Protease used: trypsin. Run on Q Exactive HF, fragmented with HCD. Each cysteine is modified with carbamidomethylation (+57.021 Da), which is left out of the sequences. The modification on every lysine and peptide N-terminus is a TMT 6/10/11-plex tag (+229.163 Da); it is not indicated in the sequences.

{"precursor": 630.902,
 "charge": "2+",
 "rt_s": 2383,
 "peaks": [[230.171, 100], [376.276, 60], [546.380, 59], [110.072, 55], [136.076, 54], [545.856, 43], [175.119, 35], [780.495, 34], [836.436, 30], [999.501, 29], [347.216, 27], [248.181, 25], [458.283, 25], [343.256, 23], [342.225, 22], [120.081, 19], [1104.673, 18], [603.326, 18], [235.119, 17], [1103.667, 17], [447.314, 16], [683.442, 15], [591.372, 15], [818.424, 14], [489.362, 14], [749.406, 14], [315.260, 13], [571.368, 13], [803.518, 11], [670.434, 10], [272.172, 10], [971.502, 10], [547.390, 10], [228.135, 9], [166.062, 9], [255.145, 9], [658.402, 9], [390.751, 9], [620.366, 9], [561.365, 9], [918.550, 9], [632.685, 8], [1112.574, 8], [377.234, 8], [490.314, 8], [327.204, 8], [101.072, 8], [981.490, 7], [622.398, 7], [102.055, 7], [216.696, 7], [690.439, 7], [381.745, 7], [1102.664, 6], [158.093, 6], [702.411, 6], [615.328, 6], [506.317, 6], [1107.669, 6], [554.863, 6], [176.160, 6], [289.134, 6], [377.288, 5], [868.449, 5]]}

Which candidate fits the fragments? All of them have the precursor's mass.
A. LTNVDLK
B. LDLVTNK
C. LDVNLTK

Chosen: B (LDLVTNK). b and y ions matched in the spectrum: 4 for A, 10 for B and 5 for C.

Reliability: 99%
Matched peaks: [(230.171, "tag ion"), (376.276, "y1+"), (458.283, "b2+"), (343.256, "b1+"), (591.372, "y3+"), (315.260, "a1+"), (571.368, "b3+"), (803.518, "y5+"), (670.434, "b4+"), (918.550, "y6+"), (490.314, "y2+"), (622.398, "prec-NH3++"), (690.439, "y4+")]